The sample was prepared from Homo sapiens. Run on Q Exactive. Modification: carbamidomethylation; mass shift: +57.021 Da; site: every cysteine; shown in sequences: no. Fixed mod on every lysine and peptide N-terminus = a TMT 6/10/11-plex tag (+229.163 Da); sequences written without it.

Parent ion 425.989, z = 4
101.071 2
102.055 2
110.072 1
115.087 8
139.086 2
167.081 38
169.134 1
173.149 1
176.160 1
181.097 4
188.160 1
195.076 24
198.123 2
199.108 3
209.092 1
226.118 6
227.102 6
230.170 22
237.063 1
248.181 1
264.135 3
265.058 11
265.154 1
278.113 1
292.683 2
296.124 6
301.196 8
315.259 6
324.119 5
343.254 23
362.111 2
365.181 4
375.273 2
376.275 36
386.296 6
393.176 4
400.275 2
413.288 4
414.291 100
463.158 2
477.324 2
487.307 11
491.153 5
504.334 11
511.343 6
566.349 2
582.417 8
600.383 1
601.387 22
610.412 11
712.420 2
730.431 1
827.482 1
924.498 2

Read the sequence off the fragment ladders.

The 4+ precursor ion, m/z 425.989, has neutral mass 1699.927 Da.

y ladder, starting at 19.018 for water plus a proton, read from the C-terminus:
y1 376.275: +357.257 = K(+229.16)
y2 504.334: +128.059 = Q
y3 601.387: +97.053 = P
y4 730.431: +129.044 = E
y5 827.482: +97.051 = P
Last y ion to MH+: 873.45 = a stretch of undetermined residues

b ladder, read from the N-terminal end, beginning with a proton (1.007):
b1 343.254: +342.247 = L/I with the terminal +229.16
b2 414.291: +71.037 = A
b3 511.343: +97.052 = P
b4 610.412: +99.069 = V

From b 610.412, y 827.482 and the neutral mass: 264.05 = a stretch of undetermined residues

Sequence with mass gaps: LAPV{264.05}PEPQK. Leu and Ile weigh the same, so both are written L.

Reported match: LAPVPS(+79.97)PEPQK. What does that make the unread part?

264.05 = PS(+79.97) (calculated 264.051)
Total: 1699.932 Da calculated, 1699.927 Da from the precursor.

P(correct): 99%
Fragment ions:
y_1	376.275
y_2	504.334
y_3	601.387
y_3++	301.196
y_4	730.431
y_5	827.482
b_1	343.254
b_2	414.291
b_3	511.343
b_4	610.412
y_2-NH3	487.307
y_3-NH3++	292.683
y_4-H2O	712.420
a_1	315.259
a_2	386.296
a_4	582.417
internal PQ-CO	198.123
internal PE-CO	199.108
internal PE-H2O	209.092
internal PQ	226.118
internal PE	227.102
internal PS(+79.97)-CO	237.063
internal PS(+79.97)	265.058
internal PS(+79.97)P	362.111
internal PS(+79.97)PE	491.153
imm. Q	101.071
imm. E	102.055
cleaved tag	230.170